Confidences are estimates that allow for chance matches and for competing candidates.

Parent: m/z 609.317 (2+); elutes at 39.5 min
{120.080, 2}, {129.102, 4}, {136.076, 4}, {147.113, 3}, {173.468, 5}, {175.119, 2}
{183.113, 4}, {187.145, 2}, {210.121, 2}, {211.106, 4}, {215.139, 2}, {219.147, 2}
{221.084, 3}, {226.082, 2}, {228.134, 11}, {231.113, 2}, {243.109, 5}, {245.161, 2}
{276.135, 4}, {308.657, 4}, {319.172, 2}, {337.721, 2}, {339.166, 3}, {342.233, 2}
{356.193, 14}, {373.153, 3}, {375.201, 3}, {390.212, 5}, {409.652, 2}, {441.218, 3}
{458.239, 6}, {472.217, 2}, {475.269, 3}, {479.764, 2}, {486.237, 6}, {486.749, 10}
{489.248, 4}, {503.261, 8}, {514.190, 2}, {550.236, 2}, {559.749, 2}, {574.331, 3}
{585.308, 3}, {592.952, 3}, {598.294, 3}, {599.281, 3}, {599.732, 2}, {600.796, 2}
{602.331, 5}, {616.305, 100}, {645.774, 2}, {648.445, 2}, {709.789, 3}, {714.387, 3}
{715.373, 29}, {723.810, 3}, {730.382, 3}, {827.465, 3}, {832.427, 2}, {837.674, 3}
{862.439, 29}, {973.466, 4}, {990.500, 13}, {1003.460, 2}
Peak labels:
- 175.119: y1
- 319.172: y3
- 390.212: y4
- 616.305: y6
- 308.657: y6^2
- 715.373: y7
- 862.439: y8
- 990.500: y9
- 228.134: b2
- 356.193: b3
- 503.261: b4
- 602.331: b5
- 598.294: y6-H2O
- 599.281: y6-NH3
- 973.466: y9-NH3
- 486.749: y9-H2O^2
- 210.121: b2-H2O
- 211.106: b2-NH3
- 339.166: b3-NH3
- 486.237: b4-NH3
- 585.308: b5-NH3
- 475.269: a4
- 574.331: a5
- 243.109: int NQ
- 276.135: int QF
- 375.201: int QFV
- 489.248: int NQFV
- 120.080: F immonium
Peptide: LNQFVPEAGSR
Chance of being right: 99%
Elemental formula: C53H84N16O17 | Calculated mass: 1216.6200 Da | Intensity explained: 75% | Backbone bonds with an ion: 7 of 10 | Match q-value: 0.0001 | Observed mass: 1216.619 Da

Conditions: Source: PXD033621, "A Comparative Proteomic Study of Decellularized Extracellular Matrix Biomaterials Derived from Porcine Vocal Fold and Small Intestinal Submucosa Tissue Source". The sample originates from Sus scrofa. Sample details: material: vocal fold; treatment: native (not decellularized). Protease for the digest: trypsin. Instrument: Orbitrap Fusion.